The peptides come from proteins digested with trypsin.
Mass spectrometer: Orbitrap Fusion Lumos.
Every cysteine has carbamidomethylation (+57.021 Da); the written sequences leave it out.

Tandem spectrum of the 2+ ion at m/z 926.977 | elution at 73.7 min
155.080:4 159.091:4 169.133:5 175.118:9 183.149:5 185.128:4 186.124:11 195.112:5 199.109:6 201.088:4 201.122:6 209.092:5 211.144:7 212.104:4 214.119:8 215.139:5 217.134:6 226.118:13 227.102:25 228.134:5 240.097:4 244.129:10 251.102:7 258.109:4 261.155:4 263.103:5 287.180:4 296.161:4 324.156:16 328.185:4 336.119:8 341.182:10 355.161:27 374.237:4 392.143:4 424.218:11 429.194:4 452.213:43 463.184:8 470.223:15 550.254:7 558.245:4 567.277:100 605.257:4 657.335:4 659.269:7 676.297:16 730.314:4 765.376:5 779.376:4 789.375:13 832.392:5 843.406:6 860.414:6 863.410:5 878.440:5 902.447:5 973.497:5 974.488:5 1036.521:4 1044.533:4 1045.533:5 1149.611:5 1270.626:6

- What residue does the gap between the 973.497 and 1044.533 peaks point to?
  The spacing of 71.036 matches alanine (A), whose residue mass is 71.037.

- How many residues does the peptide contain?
  It has 17 residues.

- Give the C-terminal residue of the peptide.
  Proline, i.e. P.

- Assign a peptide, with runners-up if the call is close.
  NVFDEAILAALEPPEQP
Reliability: highly likely, 90%

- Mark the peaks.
  * 185.128 = int(AI)
* 186.124 = a2
* 195.112 = int(PP)
* 201.088 = int(EA)
* 214.119 = b2
* 226.118 = y2-H2O
* 227.102 = y2-NH3
* 240.097 = int(EQ-H2O)
* 244.129 = y2
* 258.109 = int(EQ)
* 263.103 = int(FD)
* 324.156 = int(EPP)
* 355.161 = y3-H2O
* 392.143 = int(FDE)
* 429.194 = int(DEAI)
* 452.213 = y4-H2O
* 463.184 = int(FDEA)
* 470.223 = y4
* 550.254 = y5-NH3
* 567.277 = y5
* 605.257 = b5
* 659.269 = b6-NH3
* 676.297 = b6
* 789.375 = b7
* 863.410 = y8-NH3
* 973.497 = b9
* 1044.533 = b10
* 1045.533 = b10+i

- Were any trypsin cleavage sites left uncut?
  There are none.

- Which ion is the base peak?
  Ion y5 is the peak at m/z 567.277: the last 5 residues (PPEQP), charge 1+.

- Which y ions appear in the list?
  y2, y4 and y5.